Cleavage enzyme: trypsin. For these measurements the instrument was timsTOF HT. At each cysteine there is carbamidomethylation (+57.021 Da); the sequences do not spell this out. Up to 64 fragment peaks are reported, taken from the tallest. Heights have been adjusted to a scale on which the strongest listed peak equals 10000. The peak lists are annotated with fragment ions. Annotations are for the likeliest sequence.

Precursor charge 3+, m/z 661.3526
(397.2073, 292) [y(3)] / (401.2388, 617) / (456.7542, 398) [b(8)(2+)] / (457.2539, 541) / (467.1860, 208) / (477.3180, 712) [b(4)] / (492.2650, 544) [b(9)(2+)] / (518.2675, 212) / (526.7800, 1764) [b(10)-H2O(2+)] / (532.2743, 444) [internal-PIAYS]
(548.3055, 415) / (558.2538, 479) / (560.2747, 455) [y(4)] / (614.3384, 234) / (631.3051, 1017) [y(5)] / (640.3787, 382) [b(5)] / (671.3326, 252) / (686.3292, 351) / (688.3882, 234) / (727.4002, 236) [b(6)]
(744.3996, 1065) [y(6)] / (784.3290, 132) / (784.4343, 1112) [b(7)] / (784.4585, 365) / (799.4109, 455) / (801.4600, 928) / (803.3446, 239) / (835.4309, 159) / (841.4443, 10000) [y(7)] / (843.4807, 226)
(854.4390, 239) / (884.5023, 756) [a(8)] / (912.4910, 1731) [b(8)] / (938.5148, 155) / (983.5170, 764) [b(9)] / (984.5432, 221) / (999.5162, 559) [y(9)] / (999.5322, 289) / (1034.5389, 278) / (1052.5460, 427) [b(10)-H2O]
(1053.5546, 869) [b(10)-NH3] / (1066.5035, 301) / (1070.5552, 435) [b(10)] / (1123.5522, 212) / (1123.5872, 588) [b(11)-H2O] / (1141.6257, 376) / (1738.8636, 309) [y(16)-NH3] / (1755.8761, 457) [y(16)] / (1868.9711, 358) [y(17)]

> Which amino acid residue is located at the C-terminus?
K, lysine.

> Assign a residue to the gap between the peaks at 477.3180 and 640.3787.
The interval measures 163.0607 and matches tyrosine (Y), residue mass 163.0633.

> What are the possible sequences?
ILLHYSGQASAPIAYSYK
Probability: 0.99

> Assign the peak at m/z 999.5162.
You are looking at y(9) at m/z 999.5162, which corresponds to the last 9 residues (SAPIAYSYK), charge 1+.

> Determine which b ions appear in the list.
b4, b5, b6, b7, b8, b9 and b10.

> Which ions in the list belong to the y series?
y3, y4, y5, y6, y7, y9, y16 and y17.

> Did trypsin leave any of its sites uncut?
No missed cleavages.